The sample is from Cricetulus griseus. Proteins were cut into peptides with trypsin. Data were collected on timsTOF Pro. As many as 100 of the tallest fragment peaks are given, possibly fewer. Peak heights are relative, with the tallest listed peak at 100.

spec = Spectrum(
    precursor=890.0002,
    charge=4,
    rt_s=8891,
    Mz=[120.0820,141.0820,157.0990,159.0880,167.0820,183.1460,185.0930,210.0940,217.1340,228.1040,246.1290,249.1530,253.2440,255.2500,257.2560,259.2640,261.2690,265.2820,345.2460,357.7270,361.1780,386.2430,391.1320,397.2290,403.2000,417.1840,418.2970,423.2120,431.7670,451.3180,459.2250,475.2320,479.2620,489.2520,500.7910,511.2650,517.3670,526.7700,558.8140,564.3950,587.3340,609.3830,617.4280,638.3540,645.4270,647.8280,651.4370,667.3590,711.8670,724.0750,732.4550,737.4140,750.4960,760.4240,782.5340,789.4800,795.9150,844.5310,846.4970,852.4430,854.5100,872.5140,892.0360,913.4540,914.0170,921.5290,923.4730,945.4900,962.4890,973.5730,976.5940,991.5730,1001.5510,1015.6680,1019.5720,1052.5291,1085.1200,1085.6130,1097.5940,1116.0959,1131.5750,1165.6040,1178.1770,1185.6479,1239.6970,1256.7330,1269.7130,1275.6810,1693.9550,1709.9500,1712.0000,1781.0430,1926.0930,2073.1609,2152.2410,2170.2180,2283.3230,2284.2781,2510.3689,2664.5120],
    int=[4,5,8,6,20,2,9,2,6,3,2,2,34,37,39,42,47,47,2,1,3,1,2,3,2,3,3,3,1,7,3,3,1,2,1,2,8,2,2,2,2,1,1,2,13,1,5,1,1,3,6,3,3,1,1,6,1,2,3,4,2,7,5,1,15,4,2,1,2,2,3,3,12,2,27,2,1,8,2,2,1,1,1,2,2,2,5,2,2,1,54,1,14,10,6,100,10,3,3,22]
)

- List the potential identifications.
  - (tmtpro)-LVQSGTEPSALPFVDPNSRPLAPEVSIK(tmtpro) 99%

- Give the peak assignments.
  451.3180 [y1] | 564.3950 [y2] | 651.4370 [y3] | 750.4960 [y4] | 976.5940 [y6] | 1712.0000 [y13] | 914.0170 [y14++] | 1926.0930 [y15] | 2073.1609 [y16] | 2170.2180 [y17] | 1085.6130 [y17++] | 724.0750 [y17+++] | 2283.3230 [y18] | 1269.7130 [y21++] | 418.2970 [b1] | 517.3670 [b2] | 645.4270 [b3] | 732.4550 [b4] | 789.4800 [b5] | 1019.5720 [b7] | 2510.3689 [b21] | 431.7670 [y5-NH3++] | 872.5140 [b6-H2O] | 1001.5510 [b7-H2O] | 1185.6479 [b9-H2O] | 617.4280 [a3] | 991.5730 [a7] | 167.0820 [internal-PS-H2O] | 185.0930 [internal-PS] | 459.2250 [internal-PFVD] | 120.0820 [imm F]

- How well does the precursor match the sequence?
  Error in ppm: -2.3 (calculated m/z 890.0022).